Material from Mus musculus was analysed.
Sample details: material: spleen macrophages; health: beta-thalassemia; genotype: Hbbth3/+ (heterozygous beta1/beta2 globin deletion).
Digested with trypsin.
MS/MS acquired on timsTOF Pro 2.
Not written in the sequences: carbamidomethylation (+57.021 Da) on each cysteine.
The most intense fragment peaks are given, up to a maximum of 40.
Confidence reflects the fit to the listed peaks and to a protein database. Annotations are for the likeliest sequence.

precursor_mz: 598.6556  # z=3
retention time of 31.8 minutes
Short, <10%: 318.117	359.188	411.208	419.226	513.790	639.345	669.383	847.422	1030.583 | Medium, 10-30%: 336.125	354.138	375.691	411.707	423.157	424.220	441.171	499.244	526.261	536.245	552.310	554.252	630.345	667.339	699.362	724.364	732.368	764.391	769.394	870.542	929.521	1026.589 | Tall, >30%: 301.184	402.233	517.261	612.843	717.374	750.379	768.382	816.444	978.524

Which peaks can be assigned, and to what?
717.374 [y7], 750.379 [b7-18], 301.184 [y3], 768.382 [b7], 816.444 [y8], 517.261 [y5], 978.524 [b9], 402.233 [y4], 554.252 [b5], 929.521 [y9], 441.171 [b4], 667.339 [b6], 424.220 [b8-18^2], 1026.589 [y10], 630.345 [y6], 375.691 [b7-18^2], 354.138 [b3], 536.245 [b5-18], 699.362 [y7-18], 336.125 [b3-18], 423.157 [b4-18], 499.244 [y5-18], 526.261 [a5], 639.345 [b12^2], 847.422 [b8-18], 513.790 [y10^2], 359.188 [y7^2]

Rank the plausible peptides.
ESHSILTPLVSLDTPGK (almost certain, 99%)